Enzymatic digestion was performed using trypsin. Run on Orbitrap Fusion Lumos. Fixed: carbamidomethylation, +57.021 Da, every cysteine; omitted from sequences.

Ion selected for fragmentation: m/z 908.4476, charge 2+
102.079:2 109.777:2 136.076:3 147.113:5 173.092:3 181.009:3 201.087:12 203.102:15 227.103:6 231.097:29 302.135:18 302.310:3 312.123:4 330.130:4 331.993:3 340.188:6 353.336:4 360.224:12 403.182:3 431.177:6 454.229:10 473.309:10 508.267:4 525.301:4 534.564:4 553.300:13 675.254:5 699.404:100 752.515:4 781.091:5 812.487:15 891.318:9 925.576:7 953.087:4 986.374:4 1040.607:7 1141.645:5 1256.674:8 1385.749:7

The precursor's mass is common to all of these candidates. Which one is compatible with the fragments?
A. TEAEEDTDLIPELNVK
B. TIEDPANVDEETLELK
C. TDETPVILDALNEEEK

Answer: A, TEAEEDTDLIPELNVK.

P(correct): 99%
Annotation: y1 = 147.113; int. EA-CO = 173.092; int. EA = 201.087; a2 = 203.102; int. PE = 227.103; b2 = 231.097; b3 = 302.135; int. EAE = 330.130; int. IPE = 340.188; y3 = 360.224; a4 = 403.182; b4 = 431.177; int. PELN = 454.229; y4 = 473.309; int. PELNV = 553.300; b6 = 675.254; y6 = 699.404; y7 = 812.487; b8 = 891.318; y8 = 925.576; y9 = 1040.607; y10 = 1141.645; y11 = 1256.674